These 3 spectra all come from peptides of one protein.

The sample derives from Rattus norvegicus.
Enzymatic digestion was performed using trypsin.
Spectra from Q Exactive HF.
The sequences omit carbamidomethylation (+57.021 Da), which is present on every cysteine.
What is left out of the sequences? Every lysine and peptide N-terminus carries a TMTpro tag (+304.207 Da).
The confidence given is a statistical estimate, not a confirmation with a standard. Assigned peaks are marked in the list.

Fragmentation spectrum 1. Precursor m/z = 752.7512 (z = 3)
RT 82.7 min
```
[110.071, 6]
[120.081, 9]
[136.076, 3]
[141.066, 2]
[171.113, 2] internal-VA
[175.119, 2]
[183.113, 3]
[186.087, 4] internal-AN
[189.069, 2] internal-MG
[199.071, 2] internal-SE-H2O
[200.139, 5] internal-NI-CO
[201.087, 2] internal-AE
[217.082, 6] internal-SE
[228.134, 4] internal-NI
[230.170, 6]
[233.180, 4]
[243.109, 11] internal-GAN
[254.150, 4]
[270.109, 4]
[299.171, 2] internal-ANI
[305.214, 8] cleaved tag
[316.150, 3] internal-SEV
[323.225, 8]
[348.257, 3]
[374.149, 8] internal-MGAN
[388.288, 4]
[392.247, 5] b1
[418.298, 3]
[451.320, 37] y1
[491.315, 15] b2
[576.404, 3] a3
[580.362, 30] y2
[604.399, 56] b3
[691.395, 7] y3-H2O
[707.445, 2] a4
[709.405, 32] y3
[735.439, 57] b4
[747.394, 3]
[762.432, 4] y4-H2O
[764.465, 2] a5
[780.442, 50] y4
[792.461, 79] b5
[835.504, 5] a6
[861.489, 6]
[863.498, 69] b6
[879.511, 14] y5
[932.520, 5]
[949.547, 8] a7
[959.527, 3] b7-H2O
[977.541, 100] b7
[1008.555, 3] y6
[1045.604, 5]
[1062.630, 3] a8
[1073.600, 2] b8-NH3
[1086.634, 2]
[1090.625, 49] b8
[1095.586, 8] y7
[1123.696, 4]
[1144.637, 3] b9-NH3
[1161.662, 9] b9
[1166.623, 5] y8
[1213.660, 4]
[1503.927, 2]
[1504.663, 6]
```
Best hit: SVLMGANIASEVAEEK
Reliability: near certain

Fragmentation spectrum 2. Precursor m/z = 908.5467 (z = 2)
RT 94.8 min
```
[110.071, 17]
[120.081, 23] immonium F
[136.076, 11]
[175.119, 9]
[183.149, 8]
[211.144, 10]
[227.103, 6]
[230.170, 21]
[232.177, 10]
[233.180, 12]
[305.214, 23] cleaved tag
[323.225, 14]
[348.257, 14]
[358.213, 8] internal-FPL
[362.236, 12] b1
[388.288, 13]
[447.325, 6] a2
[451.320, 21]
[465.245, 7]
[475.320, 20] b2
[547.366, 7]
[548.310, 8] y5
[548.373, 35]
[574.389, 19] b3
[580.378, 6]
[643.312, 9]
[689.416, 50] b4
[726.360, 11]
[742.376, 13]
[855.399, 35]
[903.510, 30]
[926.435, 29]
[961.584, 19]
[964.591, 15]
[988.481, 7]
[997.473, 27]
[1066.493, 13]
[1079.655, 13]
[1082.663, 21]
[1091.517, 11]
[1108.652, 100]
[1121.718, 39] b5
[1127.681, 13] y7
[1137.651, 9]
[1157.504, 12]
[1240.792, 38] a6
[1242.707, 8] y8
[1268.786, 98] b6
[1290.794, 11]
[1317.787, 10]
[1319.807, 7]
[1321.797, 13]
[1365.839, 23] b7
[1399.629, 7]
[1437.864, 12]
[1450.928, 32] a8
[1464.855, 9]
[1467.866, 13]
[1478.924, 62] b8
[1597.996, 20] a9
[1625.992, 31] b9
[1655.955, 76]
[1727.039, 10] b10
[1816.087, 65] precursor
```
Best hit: GLVDKFPLFTA
Reliability: near certain

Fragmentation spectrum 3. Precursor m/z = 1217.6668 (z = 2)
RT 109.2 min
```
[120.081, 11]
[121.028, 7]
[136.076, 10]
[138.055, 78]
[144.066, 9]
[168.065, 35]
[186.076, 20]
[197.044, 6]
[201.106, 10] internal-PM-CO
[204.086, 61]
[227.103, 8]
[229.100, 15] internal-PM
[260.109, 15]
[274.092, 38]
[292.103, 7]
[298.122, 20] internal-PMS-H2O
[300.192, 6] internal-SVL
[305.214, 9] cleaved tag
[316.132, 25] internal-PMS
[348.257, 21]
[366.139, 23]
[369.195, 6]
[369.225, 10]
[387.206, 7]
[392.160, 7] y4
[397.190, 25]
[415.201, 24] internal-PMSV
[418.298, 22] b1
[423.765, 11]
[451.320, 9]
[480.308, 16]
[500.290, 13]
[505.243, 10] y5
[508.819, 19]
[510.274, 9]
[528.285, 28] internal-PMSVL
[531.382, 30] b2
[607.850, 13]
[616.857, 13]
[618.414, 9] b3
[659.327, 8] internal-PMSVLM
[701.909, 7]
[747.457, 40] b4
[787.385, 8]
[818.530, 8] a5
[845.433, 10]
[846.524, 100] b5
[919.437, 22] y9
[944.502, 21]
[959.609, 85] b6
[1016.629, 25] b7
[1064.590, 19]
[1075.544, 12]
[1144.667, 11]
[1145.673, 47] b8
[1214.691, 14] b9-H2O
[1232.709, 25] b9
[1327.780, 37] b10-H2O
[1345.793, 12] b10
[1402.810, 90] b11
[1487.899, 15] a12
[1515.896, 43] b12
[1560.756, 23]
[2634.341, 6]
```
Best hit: LISEVIGESLGIPMSVLMGAN
Reliability: near certain

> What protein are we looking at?
Glycerol-3-phosphate dehydrogenase [NAD(+)], cytoplasmic (Gpd1, O35077).

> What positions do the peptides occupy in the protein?
LISEVIGESLGIPMSVLMGAN (131-151), SVLMGANIASEVAEEK (145-160), GLVDKFPLFTA (314-324).

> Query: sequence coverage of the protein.
They cover 41 of 349 residues (12%).